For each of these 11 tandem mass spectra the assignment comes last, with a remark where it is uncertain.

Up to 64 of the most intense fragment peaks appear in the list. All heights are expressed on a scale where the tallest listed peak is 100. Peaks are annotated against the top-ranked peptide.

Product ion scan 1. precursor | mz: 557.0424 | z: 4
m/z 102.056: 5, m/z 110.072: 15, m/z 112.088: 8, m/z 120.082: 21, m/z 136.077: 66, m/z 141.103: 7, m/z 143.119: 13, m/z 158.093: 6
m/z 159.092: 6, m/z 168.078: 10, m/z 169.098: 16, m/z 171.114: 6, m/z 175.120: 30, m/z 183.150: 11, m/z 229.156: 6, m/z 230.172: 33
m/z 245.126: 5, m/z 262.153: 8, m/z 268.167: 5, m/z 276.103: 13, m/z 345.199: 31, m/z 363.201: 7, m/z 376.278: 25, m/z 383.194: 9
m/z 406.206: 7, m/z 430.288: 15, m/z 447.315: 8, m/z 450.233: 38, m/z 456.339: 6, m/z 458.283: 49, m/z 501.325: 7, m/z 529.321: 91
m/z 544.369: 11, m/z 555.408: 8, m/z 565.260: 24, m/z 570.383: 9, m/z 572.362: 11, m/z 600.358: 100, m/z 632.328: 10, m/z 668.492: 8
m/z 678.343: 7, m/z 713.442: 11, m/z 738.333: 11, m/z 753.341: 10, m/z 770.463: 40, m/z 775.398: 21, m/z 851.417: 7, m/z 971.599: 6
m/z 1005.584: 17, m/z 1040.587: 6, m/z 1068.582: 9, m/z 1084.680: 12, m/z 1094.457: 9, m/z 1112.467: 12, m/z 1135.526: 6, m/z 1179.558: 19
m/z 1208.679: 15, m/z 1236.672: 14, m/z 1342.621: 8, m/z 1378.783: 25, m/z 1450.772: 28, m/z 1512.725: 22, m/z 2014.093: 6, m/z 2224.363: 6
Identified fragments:
y(1) 175.120
y(2) 262.153
y(3) 363.201
y(4) 450.233
y(5) 565.260
y(6) 678.343
y(7) 775.398
y(11) 1179.558
y(12) 1342.621
y(14) 1512.725
b(1) 345.199
b(2) 458.283
b(3) 529.321
b(4) 600.358
b(5) 713.442
b(6) 770.463
b(12) 1450.772
y(1)-NH3 158.093
y(2)-NH3 245.126
a(2) 430.288
a(3) 501.325
a(4) 572.362
int PA-CO 141.103
int LG-CO 143.119
int PA 169.098
int LG 171.114
int PAV 268.167
imm(R-NH3) 112.088
imm(Y) 136.077
intact tag 230.172
Candidate sequences:
1. [TMT6plex]-DIAALGIYPAVDPLDSTSR with a sodium ion in place of a proton (+21.982 Da) (unlocalised), 90%

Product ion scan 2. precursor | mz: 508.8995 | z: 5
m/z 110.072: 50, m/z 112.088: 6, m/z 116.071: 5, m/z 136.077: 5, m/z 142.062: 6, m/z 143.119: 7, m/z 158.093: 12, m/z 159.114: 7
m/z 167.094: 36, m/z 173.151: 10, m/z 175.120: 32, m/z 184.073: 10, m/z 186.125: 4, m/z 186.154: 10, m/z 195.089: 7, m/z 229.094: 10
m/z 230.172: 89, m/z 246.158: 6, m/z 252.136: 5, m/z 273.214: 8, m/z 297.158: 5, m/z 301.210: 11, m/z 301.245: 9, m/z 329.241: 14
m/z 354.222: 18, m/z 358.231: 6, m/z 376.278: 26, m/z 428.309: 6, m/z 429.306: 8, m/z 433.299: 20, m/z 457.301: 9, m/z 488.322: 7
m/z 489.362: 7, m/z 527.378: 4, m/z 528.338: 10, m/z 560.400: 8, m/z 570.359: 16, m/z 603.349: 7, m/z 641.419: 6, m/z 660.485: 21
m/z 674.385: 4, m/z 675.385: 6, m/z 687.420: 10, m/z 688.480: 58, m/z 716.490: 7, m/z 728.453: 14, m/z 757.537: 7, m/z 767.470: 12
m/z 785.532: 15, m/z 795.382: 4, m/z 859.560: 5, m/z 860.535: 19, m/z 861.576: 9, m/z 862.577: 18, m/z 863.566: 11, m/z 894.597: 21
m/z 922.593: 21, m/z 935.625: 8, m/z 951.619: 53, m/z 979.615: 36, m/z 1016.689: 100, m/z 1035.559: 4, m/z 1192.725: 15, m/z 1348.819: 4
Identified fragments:
y(1) 376.278
y(2) 433.299
y(3) 570.359
b(2) 688.480
b(3) 785.532
b(4) 979.615
b(6) 1192.725
b(8) 1348.819
a(2) 660.485
a(3) 757.537
a(4) 951.619
imm(H) 110.072
intact tag 230.172
Candidate sequences:
1. [TMT6plex]-TK[TMT6plex]PH[Carbamidomethyl]VNVGTIGHVDHGK[TMT6plex], 60%
2. [TMT6plex]-TK[TMT6plex]PHVNVGTIGH[Carbamidomethyl]VDHGK[TMT6plex], 10%
3. something unlisted, 30%

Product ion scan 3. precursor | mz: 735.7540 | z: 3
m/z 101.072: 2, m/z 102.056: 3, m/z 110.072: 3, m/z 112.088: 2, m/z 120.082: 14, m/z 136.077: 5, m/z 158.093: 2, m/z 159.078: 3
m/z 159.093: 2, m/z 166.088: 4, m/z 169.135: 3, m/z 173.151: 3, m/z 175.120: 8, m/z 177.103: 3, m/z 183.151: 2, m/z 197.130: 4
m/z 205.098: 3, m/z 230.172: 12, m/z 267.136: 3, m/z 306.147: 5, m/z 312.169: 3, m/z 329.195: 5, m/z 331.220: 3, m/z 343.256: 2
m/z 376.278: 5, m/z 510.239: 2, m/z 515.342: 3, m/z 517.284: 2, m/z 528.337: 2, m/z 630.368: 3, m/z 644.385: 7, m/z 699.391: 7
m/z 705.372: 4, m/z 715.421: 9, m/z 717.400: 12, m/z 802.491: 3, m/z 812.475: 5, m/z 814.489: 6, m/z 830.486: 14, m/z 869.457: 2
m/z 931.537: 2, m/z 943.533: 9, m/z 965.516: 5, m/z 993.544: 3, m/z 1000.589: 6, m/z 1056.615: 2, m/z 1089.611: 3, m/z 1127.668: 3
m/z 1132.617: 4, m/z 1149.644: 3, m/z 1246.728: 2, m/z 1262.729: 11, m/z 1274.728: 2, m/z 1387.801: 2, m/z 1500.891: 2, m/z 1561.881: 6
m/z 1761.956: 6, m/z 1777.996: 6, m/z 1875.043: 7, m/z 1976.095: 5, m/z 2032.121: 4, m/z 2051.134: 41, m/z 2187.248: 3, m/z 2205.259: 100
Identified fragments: -
Candidate sequences: none found

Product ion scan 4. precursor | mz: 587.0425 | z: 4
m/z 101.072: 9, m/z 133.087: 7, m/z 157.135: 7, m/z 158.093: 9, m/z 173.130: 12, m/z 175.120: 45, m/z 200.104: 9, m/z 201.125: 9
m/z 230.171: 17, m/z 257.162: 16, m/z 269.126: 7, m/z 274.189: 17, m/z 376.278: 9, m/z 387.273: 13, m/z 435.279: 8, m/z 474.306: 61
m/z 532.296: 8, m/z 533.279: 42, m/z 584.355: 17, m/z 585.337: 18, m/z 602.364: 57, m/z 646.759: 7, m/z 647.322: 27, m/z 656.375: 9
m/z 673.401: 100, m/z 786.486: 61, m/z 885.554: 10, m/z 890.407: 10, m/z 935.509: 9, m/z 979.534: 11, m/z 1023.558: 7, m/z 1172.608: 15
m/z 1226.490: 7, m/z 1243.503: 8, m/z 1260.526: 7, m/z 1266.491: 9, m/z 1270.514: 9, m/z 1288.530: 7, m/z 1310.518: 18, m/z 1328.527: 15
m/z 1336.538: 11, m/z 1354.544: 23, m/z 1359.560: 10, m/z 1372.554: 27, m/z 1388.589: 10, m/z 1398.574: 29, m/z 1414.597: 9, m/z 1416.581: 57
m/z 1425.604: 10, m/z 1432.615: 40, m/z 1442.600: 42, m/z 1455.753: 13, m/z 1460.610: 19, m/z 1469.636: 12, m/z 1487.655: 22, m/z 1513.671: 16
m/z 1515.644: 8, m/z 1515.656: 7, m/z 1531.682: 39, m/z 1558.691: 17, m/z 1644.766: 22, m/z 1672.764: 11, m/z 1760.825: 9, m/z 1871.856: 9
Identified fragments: -
Candidate sequences: not identified

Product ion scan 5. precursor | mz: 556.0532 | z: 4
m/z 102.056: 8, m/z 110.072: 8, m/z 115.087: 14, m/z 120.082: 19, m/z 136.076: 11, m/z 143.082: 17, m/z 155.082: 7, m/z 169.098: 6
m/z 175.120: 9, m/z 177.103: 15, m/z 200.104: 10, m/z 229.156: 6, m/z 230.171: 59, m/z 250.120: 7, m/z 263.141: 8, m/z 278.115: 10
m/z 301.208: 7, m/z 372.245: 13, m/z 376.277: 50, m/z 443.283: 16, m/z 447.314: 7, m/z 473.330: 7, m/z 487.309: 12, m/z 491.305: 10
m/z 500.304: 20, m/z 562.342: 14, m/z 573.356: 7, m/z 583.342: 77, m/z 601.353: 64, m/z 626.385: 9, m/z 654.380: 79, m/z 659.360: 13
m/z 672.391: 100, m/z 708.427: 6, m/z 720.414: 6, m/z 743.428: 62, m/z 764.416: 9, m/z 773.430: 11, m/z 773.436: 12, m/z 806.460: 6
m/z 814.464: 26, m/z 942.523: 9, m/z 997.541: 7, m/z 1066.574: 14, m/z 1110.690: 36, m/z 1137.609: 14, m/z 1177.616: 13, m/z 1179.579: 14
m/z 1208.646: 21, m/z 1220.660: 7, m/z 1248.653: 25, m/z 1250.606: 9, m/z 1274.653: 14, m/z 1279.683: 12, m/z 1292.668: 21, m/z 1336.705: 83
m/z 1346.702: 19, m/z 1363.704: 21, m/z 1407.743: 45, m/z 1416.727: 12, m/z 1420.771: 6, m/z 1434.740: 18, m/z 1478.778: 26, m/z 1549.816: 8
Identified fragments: -
Candidate sequences: not identified

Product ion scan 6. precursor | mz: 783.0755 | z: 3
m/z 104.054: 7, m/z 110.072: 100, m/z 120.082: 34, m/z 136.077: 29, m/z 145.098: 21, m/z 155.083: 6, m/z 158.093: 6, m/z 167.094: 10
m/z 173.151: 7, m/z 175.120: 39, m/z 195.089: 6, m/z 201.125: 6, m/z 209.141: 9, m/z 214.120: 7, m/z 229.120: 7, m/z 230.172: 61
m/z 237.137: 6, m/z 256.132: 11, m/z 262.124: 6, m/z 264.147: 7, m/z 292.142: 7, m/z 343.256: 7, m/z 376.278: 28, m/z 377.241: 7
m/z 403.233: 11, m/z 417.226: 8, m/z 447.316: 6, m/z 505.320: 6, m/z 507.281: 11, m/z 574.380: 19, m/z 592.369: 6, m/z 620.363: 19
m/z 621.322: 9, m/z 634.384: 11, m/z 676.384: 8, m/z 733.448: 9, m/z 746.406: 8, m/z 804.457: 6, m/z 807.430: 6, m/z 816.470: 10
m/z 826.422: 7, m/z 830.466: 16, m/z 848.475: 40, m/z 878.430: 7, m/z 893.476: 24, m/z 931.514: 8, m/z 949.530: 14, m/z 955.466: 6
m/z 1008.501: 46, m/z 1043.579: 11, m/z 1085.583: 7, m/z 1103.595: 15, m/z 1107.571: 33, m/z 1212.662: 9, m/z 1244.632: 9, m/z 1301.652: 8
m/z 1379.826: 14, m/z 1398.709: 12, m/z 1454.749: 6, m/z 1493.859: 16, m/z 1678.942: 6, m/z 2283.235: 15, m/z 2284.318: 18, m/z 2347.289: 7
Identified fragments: -
Candidate sequences: no peptide assigned

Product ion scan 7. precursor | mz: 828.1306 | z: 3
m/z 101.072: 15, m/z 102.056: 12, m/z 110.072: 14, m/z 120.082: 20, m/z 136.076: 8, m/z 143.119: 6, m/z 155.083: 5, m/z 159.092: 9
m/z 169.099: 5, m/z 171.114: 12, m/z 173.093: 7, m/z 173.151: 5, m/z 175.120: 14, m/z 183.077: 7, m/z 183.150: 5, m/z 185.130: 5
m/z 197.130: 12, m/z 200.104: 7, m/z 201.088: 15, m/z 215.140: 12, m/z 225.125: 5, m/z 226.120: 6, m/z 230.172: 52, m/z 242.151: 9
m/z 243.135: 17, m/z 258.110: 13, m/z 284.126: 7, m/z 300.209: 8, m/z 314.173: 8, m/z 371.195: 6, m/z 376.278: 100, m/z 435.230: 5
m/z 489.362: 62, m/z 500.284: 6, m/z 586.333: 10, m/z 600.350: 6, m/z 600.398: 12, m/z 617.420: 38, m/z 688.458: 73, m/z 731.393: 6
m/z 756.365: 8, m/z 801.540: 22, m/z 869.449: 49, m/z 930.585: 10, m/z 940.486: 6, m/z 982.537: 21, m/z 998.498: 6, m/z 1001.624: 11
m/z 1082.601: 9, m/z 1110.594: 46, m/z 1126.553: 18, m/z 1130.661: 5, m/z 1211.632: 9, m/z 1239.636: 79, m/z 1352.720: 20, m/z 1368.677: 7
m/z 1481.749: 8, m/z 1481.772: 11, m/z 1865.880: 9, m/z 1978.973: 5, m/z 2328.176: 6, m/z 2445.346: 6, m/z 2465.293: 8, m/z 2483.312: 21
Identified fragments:
y(1) 376.278
y(2) 489.362
y(3) 617.420
y(4) 688.458
y(5) 801.540
y(6) 930.585
y(7) 1001.624
y(8) 1130.661
b(2) 171.114
b(3) 242.151
b(6) 586.333
b(9) 869.449
b(9)^2 435.230
b(10) 982.537
b(11) 1110.594
b(12) 1239.636
b(13) 1352.720
y(3)-NH3 600.398
a(2) 143.119
a(11) 1082.601
int AT-H2O 155.083
int PA 169.099
int AT 173.093
int EA-H2O 183.077
int IA 185.130
int AQ 200.104
int EA 201.088
int EL-CO 215.140
int EL-H2O 225.125
int EL 243.135
int QE 258.110
int PAD 284.126
int LEA 314.173
int IQE 371.195
imm(Q) 101.072
imm(E) 102.056
intact tag 230.172
Candidate sequences:
1. IGATSRPADIQELEAEIAQLK[TMT6plex], 99%

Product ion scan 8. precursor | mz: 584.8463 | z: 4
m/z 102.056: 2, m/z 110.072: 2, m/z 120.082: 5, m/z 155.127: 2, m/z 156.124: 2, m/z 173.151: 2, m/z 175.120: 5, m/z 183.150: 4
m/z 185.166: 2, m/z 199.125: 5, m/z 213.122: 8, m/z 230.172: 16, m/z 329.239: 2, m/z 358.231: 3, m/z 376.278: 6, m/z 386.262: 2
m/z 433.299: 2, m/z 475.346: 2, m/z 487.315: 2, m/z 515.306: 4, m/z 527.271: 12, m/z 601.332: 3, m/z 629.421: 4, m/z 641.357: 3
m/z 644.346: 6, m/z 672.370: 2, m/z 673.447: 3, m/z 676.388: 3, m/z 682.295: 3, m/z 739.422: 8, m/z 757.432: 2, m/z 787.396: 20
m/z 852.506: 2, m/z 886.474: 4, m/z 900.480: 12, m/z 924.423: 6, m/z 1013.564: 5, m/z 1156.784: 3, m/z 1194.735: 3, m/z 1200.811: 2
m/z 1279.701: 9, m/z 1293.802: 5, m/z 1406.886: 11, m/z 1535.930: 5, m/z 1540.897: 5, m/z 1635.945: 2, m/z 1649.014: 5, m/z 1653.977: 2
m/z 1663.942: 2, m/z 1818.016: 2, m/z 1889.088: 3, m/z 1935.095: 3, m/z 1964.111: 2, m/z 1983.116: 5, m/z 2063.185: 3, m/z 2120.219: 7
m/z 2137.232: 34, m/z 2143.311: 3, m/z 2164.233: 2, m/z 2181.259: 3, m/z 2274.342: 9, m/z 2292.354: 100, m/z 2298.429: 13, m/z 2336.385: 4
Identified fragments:
y(1) 376.278
y(2) 475.346
y(4) 673.447
y(7) 1200.811
b(1) 329.239
b(2) 386.262
b(3) 515.306
b(4) 644.346
b(5) 757.432
b(6) 924.423
b(11) 1663.942
b(5)-H2O 739.422
a(3) 487.315
a(11) 1635.945
p 2336.385
imm(E) 102.056
intact tag 230.172
Candidate sequences:
1. [TMT6plex]-VGEEIEIVGIK[TMT6plex]PTVK[TMT6plex] and a calcium ion in place of two protons (+37.947 Da), position not fixed by the fragments, 40%
2. something unlisted, 60%

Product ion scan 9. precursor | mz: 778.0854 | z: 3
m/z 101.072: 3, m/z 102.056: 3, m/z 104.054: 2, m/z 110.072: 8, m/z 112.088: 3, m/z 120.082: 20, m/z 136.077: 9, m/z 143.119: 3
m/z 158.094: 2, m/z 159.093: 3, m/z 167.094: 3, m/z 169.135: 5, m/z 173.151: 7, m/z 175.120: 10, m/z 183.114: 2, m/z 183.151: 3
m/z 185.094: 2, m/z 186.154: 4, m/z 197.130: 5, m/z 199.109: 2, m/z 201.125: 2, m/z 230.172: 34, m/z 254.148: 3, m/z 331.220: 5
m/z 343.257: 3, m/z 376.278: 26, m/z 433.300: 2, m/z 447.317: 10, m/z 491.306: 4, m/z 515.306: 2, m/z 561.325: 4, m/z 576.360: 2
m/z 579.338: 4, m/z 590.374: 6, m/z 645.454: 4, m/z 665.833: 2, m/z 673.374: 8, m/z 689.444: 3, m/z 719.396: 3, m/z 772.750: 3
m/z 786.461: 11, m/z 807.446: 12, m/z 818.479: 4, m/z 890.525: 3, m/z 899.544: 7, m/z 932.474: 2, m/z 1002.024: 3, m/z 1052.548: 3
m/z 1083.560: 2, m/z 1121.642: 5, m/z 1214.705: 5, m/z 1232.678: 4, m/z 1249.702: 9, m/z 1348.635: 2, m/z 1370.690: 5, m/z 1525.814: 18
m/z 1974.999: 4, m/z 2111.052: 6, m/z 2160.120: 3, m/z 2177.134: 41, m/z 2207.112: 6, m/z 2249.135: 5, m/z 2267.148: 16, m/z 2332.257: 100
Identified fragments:
y(1) 376.278
y(2) 447.317
y(3) 576.360
y(4) 689.444
y(8) 1121.642
y(8)^2 561.325
y(9) 1249.702
y(11) 1525.814
b(1) 331.220
b(3) 579.338
b(5) 807.446
b(7) 1083.560
y(9)-NH3 1232.678
p 2332.257
imm(Q) 101.072
imm(E) 102.056
imm(F) 120.082
intact tag 230.172
Candidate sequences:
1. [TMT6plex]-TTFLDFEQPIAELEAK[TMT6plex] with a sodium ion in place of a proton (+21.982 Da) (unlocalised), 90%

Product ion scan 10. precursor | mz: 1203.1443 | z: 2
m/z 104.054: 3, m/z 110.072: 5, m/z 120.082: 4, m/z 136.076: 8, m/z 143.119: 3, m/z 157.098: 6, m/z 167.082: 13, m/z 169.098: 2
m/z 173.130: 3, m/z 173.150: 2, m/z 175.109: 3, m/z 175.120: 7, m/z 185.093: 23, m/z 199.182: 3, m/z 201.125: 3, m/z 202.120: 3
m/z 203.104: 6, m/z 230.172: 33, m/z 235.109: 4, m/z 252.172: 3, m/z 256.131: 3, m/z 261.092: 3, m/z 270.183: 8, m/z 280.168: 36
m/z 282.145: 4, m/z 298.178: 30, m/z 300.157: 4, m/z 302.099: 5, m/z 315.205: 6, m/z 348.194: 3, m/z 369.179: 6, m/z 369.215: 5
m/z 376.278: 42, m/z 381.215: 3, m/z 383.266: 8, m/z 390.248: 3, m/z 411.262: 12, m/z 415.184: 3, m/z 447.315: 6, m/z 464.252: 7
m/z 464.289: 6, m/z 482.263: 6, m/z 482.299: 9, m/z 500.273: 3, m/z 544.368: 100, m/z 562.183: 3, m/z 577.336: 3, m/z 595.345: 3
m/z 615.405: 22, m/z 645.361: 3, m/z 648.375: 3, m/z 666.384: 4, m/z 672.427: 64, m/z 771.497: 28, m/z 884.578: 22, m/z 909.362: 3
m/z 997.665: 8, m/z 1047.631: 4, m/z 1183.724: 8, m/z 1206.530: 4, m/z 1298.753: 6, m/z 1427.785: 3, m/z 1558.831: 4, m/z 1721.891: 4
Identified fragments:
y(1) 376.278
y(2) 447.315
y(3) 544.368
y(4) 615.405
y(5) 672.427
y(6) 771.497
y(7) 884.578
y(8) 997.665
y(10) 1183.724
y(11) 1298.753
y(12) 1427.785
y(13) 1558.831
y(14) 1721.891
b(2) 203.104
b(3) 300.157
b(5) 500.273
b(2)-H2O 185.093
b(3)-H2O 282.145
b(4)-H2O 369.179
b(5)-H2O 482.263
b(6)-H2O 595.345
b(7)-H2O 666.384
a(2) 175.109
int VG 157.098
int AP 169.098
int SI-CO 173.130
int SI 201.125
int AY 235.109
int ME 261.092
int LVG 270.183
int PSI-H2O 280.168
int PSI 298.178
int EDG 302.099
int IAY 348.194
int ILVG 383.266
int PSII 411.262
int DGEI 415.184
int PSIIA 482.299
int PSIIAY 645.361
imm(M) 104.054
imm(Y) 136.076
intact tag 230.172
Candidate sequences:
1. TTPSIIAYMEDGEILVGAPAK[TMT6plex], 99%

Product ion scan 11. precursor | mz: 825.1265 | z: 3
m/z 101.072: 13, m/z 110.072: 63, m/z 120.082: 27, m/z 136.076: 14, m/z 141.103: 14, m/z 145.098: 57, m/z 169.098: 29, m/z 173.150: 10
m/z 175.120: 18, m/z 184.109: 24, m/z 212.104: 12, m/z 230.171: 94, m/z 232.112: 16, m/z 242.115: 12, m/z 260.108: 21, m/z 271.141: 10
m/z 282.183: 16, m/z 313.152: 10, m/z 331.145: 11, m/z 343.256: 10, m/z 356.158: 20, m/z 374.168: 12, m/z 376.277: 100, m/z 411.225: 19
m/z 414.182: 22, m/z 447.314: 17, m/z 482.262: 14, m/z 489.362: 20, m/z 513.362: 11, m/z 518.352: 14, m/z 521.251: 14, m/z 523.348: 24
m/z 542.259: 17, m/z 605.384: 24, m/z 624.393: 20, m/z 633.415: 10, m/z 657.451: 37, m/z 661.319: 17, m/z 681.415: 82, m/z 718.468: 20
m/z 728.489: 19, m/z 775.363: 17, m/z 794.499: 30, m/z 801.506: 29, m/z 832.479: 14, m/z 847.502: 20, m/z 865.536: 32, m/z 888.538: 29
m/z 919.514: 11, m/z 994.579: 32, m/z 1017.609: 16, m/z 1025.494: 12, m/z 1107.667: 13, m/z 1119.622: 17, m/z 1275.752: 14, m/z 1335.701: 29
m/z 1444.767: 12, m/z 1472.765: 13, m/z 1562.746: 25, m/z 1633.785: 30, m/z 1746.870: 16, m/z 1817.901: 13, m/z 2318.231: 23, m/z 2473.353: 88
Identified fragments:
y(1) 376.277
y(2) 489.362
y(4) 633.415
y(6) 801.506
y(7) 888.538
b(1) 343.256
b(3) 513.362
b(6) 832.479
b(7) 919.514
b(9) 1119.622
b(11) 1335.701
b(12) 1472.765
a(12) 1444.767
int SPAG 313.152
imm(H) 110.072
imm(F) 120.082
intact tag 230.171
Candidate sequences:
1. [TMT6plex]-LGIFGDSVTTDHISPAGSIK[TMT6plex], 99%

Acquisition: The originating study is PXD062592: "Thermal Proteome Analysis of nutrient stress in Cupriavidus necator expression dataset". Sample source (organism): Cupriavidus necator H16. Proteins were subjected to digestion with trypsin. Analysis was carried out on Q Exactive. Processing: isotope clusters collapsed and converted to charge 1; other peaks left as measured.